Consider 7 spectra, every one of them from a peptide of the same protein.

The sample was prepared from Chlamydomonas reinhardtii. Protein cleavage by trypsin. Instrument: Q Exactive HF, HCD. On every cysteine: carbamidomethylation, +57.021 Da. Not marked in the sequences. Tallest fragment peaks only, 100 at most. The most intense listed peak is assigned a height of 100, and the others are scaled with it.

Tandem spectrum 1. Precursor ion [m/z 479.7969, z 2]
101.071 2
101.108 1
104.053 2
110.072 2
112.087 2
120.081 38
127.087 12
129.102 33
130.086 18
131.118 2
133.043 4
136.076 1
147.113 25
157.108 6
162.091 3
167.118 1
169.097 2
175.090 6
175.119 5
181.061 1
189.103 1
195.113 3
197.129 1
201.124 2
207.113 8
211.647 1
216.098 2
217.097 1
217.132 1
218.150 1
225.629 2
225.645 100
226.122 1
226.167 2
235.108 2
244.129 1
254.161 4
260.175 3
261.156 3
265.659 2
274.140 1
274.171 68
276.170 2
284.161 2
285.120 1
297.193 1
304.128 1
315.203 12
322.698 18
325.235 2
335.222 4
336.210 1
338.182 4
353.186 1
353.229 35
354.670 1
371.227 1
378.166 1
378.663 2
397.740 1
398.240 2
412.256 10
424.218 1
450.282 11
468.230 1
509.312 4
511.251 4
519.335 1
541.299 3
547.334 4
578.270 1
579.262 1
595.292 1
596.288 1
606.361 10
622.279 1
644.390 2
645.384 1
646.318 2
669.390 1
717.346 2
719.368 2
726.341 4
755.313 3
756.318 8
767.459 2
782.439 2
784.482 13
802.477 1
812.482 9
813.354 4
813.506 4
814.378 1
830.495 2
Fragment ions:
m/z 101.108: immonium K
m/z 112.087: immonium R-NH3
m/z 129.102: y1-H2O
m/z 130.086: y1-NH3
m/z 147.113: y1
m/z 167.118: int. PP-CO
m/z 169.097: int. PA
m/z 195.113: int. PP
m/z 197.129: int. PV
m/z 201.124: y2-NH3
m/z 217.132: b4-NH3^2
m/z 218.150: y2
m/z 225.645: b4^2
m/z 226.167: a2
m/z 254.161: b2
m/z 265.659: b5-NH3^2
m/z 274.171: b5^2
m/z 297.193: y3-H2O
m/z 315.203: y3
m/z 322.698: b6^2
m/z 325.235: a3
m/z 335.222: b3-H2O
m/z 353.229: b3
m/z 371.227: b7^2
m/z 397.740: b8-H2O^2
m/z 412.256: y4
m/z 450.282: b4
m/z 509.312: y5
m/z 547.334: b5
m/z 606.361: y6
m/z 644.390: b6
m/z 784.482: a8
m/z 802.477: y8
m/z 812.482: b8
Peptide: RPVPPPPAK (confidence 0.99)

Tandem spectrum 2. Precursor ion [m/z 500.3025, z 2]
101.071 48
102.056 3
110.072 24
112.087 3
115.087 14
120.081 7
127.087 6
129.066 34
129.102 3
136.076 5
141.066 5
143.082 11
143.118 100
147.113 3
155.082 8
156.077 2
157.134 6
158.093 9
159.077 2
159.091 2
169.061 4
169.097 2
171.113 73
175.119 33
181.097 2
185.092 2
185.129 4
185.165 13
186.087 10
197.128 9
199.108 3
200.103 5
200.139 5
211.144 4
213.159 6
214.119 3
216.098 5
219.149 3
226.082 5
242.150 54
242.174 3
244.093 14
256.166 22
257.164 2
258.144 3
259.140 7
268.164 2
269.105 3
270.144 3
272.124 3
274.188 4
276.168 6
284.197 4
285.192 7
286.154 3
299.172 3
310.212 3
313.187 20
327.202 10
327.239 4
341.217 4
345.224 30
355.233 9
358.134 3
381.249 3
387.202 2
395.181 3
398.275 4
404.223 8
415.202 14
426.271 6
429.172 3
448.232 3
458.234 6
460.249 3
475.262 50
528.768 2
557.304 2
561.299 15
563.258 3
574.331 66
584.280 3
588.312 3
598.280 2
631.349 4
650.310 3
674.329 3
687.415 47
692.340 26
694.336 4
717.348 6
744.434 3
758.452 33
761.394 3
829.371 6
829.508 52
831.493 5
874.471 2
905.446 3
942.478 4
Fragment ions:
m/z 101.071: immonium Q
m/z 112.087: immonium R-NH3
m/z 115.087: int. AA-CO
m/z 143.082: int. AA
m/z 143.118: a2
m/z 157.134: int. AL-CO
m/z 158.093: y1-NH3
m/z 171.113: b2
m/z 175.119: y1
m/z 185.129: int. AL
m/z 185.165: int. LV-CO
m/z 213.159: int. LV
m/z 242.150: b3
m/z 256.166: int. AAL
m/z 259.140: y2-NH3
m/z 276.168: y2
m/z 284.197: int. ALV
m/z 285.192: a4
m/z 299.172: int. VAQ
m/z 313.187: b4
m/z 355.233: int. VAAL
m/z 387.202: y3-NH3
m/z 398.275: a5
m/z 404.223: y3
m/z 426.271: b5
m/z 458.234: y4-NH3
m/z 475.262: y4
m/z 557.304: y5-NH3
m/z 574.331: y5
m/z 687.415: y6
m/z 758.452: y7
Peptide: AVAALVAQTR (confidence 0.99)
Apparently also in the isolation window: GAANENIHMTDGIR, 3+, precursor 500.24. Ions: b2 129.066, b3 200.103, y3 345.224, y4 460.249, y5 561.299, y6 692.340, y8 942.478

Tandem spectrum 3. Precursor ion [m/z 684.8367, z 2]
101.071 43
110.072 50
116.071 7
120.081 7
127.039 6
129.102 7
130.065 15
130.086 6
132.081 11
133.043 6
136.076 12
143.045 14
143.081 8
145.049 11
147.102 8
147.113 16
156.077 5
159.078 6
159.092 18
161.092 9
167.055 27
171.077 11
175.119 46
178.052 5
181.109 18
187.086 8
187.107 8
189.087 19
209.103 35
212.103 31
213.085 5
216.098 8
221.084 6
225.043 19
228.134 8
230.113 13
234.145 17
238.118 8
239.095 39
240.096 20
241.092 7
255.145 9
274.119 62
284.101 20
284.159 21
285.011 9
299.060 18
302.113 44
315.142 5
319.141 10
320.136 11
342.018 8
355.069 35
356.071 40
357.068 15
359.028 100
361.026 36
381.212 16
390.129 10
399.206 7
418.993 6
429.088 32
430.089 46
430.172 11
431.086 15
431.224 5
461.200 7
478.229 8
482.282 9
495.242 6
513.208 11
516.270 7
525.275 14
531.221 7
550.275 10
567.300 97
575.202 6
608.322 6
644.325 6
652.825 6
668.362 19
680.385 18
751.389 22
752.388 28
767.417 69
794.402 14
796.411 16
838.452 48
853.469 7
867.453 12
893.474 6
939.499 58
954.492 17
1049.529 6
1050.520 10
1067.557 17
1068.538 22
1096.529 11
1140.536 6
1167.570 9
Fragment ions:
m/z 101.071: immonium Q
m/z 110.072: immonium H
m/z 159.092: immonium W
m/z 175.119: y1
m/z 274.119: a2
m/z 284.101: b2-H2O
m/z 302.113: b2
m/z 399.206: y3
m/z 430.172: b3
m/z 513.208: b4-H2O
m/z 525.275: y10-H2O^2
m/z 531.221: b4
m/z 550.275: y5-NH3
m/z 567.300: y5
m/z 680.385: y6
m/z 767.417: y7
m/z 838.452: y8
m/z 939.499: y9
m/z 1067.557: y10
Peptide: DWQTASLPASHR (confidence 0.99)
Apparently also in the isolation window: STLNSAQSTVFSK, 2+, precursor 685.36. Ions: y1 147.113, b2 189.087, y2 234.145, y3 381.212, y6 668.362, y8 867.453, y9 954.492, y10 1068.538

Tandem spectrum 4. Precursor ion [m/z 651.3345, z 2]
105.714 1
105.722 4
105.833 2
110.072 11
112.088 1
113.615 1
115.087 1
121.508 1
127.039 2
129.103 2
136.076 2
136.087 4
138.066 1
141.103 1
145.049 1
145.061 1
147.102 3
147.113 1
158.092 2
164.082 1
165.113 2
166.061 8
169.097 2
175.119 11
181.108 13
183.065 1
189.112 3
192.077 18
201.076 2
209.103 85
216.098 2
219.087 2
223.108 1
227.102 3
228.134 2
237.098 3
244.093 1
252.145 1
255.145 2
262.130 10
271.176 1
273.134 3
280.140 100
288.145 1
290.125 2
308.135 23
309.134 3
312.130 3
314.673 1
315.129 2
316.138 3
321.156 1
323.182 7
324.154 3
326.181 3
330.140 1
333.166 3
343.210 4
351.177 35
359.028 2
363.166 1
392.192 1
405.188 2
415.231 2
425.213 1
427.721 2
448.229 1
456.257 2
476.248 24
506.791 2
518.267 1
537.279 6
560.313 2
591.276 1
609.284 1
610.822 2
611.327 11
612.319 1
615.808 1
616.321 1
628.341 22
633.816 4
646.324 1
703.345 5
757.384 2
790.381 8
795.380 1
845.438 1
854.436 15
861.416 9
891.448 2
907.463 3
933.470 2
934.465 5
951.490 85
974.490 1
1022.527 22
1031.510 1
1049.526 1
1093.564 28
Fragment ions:
m/z 110.072: immonium H
m/z 112.088: immonium R-NH3
m/z 141.103: int. AP-CO
m/z 158.092: y1-NH3
m/z 169.097: int. AP
m/z 175.119: y1
m/z 181.108: a2
m/z 209.103: b2
m/z 227.102: int. PE
m/z 252.145: a3
m/z 262.130: b3-H2O
m/z 280.140: b3
m/z 314.673: y6^2
m/z 323.182: a4
m/z 324.154: int. PPE
m/z 326.181: y3-NH3
m/z 333.166: b4-H2O
m/z 343.210: y3
m/z 351.177: b4
m/z 427.721: y8^2
m/z 448.229: b5
m/z 476.248: y9^2
m/z 609.284: int. PPEPST
m/z 628.341: y6
m/z 757.384: y7
m/z 854.436: y8
m/z 933.470: y9-H2O
m/z 934.465: y9-NH3
m/z 951.490: y9
m/z 1022.527: y10
m/z 1093.564: y11
Peptide: AHAAPPEPSTPAR (confidence 0.99)

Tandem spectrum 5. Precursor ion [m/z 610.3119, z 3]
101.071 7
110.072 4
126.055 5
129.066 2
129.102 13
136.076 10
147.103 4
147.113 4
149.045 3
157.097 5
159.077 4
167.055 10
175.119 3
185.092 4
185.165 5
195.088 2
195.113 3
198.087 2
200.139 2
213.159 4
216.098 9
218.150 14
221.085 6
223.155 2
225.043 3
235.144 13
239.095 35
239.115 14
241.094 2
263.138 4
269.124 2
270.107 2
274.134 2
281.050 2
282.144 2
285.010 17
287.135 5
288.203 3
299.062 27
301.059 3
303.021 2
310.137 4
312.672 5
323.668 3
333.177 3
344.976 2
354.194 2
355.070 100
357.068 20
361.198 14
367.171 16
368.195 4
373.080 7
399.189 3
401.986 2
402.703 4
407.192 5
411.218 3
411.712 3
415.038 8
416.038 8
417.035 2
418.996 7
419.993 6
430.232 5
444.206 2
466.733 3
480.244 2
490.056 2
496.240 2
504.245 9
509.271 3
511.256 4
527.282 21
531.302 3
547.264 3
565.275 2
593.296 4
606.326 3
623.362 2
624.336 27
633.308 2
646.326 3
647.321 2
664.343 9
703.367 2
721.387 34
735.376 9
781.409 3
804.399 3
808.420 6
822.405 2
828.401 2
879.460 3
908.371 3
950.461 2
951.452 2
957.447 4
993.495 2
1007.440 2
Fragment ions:
m/z 101.071: immonium Q
m/z 110.072: immonium H
m/z 129.102: y1-H2O
m/z 147.113: y1
m/z 200.139: y2-H2O
m/z 218.150: y2
m/z 239.115: b2
m/z 269.124: int. ASQ-H2O
m/z 274.134: b5-H2O^2
m/z 282.144: int. SPP
m/z 287.135: int. ASQ
m/z 312.672: y6^2
m/z 323.668: b6-H2O^2
m/z 333.177: y3
m/z 361.198: y7^2
m/z 367.171: b3
m/z 368.195: b7^2
m/z 402.703: b8-H2O^2
m/z 407.192: int. PPPD
m/z 411.712: b8^2
m/z 430.232: y4
m/z 466.733: b9-H2O^2
m/z 504.245: int. PPPPD
m/z 509.271: y5-H2O
m/z 511.256: b10^2
m/z 527.282: y5
m/z 547.264: b5-H2O
m/z 565.275: b5
m/z 606.326: y6-H2O
m/z 624.336: y6
m/z 646.326: b6-H2O
m/z 647.321: b6-NH3
m/z 664.343: b6
m/z 703.367: y7-H2O
m/z 721.387: y7
m/z 735.376: b7
m/z 804.399: b8-H2O
m/z 808.420: y8
m/z 822.405: b8
m/z 879.460: y9
m/z 950.461: b9
Peptide: THQPTVASQASPPPPDAK (confidence 0.99)

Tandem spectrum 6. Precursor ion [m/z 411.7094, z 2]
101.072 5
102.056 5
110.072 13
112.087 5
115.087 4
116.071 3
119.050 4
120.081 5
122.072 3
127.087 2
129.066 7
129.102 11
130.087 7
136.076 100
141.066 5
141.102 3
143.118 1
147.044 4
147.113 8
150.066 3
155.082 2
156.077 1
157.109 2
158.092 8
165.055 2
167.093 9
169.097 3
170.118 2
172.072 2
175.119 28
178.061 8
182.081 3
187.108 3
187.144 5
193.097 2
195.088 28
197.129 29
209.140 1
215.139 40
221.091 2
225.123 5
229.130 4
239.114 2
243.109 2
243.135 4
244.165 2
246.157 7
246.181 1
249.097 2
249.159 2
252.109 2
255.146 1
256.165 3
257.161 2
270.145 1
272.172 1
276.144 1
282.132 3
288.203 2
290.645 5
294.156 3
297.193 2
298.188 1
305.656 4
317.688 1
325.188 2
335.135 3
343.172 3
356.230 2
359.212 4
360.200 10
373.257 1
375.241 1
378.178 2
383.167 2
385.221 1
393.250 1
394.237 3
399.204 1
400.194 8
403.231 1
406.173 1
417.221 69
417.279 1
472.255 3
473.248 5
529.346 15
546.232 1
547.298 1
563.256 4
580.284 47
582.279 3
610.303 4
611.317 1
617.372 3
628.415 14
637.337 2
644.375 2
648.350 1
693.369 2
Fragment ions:
m/z 102.056: a1
m/z 112.087: immonium R-NH3
m/z 136.076: immonium Y
m/z 157.109: y1-H2O
m/z 158.092: y1-NH3
m/z 172.072: int. GN
m/z 175.119: y1
m/z 193.097: int. YG-CO
m/z 215.139: a2
m/z 221.091: int. YG
m/z 225.123: b2-H2O
m/z 229.130: y2-NH3
m/z 243.109: int. GNA
m/z 243.135: b2
m/z 246.157: y2
m/z 282.132: y5-NH3^2
m/z 290.645: y5^2
m/z 335.135: int. YGN
m/z 343.172: y3-NH3
m/z 360.200: y3
m/z 400.194: y4-NH3
m/z 406.173: int. YGNA
m/z 417.221: y4
m/z 563.256: y5-NH3
m/z 580.284: y5
m/z 693.369: y6
Peptide: ELYGNAR (confidence 0.99)
Apparently also in the isolation window: GHVGVVVR, 2+, precursor 411.75. Ions: b2 195.088, b3 294.156, y3 373.257, y5 529.346, y6 628.415

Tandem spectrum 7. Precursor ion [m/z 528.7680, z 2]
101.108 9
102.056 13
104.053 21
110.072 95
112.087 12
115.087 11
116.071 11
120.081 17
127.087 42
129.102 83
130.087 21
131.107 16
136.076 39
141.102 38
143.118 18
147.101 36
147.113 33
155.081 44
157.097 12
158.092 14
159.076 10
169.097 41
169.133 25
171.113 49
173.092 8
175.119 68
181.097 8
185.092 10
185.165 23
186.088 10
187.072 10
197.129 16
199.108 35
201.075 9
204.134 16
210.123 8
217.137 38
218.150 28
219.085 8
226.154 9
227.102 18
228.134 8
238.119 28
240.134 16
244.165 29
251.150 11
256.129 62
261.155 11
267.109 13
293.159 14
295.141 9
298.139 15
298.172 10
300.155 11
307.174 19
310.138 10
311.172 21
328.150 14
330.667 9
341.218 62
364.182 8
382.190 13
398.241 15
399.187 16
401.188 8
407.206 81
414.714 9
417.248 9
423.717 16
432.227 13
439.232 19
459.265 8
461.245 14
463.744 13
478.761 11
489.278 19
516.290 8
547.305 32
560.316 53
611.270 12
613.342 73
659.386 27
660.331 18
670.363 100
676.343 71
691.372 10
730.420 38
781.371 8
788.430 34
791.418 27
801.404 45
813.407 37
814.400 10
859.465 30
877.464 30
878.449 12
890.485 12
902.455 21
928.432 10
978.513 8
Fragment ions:
m/z 104.053: immonium M
m/z 112.087: immonium R-NH3
m/z 127.087: a2
m/z 155.081: b2
m/z 158.092: y1-NH3
m/z 175.119: y1
m/z 228.134: a3
m/z 238.119: b3-H2O
m/z 256.129: b3
m/z 307.174: y7^2
m/z 439.232: int. PGGGGL
m/z 459.265: y5
m/z 516.290: y6
m/z 613.342: y7
m/z 670.363: y8
m/z 801.404: y9
m/z 902.455: y10
Peptide: GPTMGPGGGGLR (confidence 0.99)

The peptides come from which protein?
Uncharacterized protein (CHLRE_09g387912v5, A0A2K3DDV8).

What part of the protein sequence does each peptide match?
DWQTASLPASHR (12-23), GPTMGPGGGGLR (76-87), AVAALVAQTR (302-311), ELYGNAR (441-447), RPVPPPPAK (468-476), THQPTVASQASPPPPDAK (513-530), AHAAPPEPSTPAR (585-597).

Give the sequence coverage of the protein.
The sequence coverage is 81 of 1492 residues, equal to 5%.